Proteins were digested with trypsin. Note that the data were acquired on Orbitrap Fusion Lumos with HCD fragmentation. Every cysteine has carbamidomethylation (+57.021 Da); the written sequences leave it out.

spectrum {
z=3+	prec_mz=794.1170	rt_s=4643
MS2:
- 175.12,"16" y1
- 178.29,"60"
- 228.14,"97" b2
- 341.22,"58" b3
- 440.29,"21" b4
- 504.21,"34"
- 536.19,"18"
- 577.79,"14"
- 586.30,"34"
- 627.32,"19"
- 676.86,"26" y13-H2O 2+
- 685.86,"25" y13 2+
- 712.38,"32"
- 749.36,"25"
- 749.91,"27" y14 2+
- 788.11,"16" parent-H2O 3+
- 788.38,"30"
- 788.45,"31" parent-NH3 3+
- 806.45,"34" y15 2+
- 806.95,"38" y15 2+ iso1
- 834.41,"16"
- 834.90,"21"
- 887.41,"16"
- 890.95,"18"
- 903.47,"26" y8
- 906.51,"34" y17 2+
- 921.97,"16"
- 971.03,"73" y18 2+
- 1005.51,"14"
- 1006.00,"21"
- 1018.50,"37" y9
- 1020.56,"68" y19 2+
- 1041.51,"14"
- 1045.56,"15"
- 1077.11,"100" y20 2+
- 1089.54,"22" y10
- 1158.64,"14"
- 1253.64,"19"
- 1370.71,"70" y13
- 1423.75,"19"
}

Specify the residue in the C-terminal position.
Arginine [R].

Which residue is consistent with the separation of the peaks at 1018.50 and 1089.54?
The step is 71.04; alanine (A) has residue mass 71.04 and matches it.

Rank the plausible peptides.
* VQLVETVIKPALAN(deam)GTWVIGDR - very strong

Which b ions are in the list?
b2, b3 and b4.

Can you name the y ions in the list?
y1, y8, y9, y10, y13, y14, y15, y17, y18, y19 and y20.

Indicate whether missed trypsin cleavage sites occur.
No.

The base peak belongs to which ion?
The ion observed at m/z 1077.11 is y20 2+. It represents the last 20 residues (LVETVIKPALANGTWVIGDR), charge 2+.